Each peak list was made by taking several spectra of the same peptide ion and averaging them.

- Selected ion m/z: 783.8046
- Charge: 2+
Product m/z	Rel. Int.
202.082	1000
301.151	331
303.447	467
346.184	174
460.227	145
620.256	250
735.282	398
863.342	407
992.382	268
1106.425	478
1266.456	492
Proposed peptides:
- SNVC(cam)NEQDC(cam)NGNR - 99%
Modified residues: carbamidomethylation on C4 and carbamidomethylation on C9
Calculated mass: 1565.5947 Da
Explained intensity: 89%
Bonds covered: 9 of 12
Organism: Escherichia coli
Order not shown by the fragments: S1-N2, G11-R13
Labelled peaks:
b2	202.082
b3	301.151
y3	346.184
y4	460.227
y5	620.256
y6	735.282
y7	863.342
y8	992.382
y9	1106.425
y10	1266.456

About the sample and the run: The sample was sourced from Escherichia coli. Peptides were fragmented with HCD.